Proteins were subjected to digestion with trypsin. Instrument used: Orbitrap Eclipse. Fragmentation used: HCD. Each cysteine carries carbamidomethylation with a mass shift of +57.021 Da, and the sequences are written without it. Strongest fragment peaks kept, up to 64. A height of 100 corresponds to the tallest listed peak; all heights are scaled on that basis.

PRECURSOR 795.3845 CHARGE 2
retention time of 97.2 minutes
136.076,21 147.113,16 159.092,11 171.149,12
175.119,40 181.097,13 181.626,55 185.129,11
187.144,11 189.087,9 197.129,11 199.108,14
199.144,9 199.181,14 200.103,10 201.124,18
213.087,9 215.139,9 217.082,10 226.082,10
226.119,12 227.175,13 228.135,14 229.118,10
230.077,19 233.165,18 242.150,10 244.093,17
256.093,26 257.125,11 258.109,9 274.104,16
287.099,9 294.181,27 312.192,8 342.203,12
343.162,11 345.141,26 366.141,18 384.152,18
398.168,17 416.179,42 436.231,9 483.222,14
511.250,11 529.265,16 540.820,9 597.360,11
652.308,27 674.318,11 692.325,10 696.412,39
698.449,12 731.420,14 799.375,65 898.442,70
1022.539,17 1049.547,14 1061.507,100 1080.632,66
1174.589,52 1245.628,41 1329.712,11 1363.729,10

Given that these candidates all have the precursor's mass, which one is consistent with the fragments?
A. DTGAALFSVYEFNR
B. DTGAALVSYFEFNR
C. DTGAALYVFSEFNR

Choose C, DTGAALYVFSEFNR. The matched b and y ions number 10 for A, 10 for B and 14 for C.

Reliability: confident, 99%
Annotated peaks:
175.119,y1
436.231,y3
652.308,y5
799.375,y6
898.442,y7
1061.507,y8
1174.589,y9
1245.628,y10
217.082,b2
274.104,b3
345.141,b4
416.179,b5
529.265,b6
692.325,b7
256.093,b3-H2O
398.168,b5-H2O
511.250,b6-H2O
674.318,b7-H2O
189.087,a2
185.129,AL internal
200.103,GAA internal
136.076,imm. Y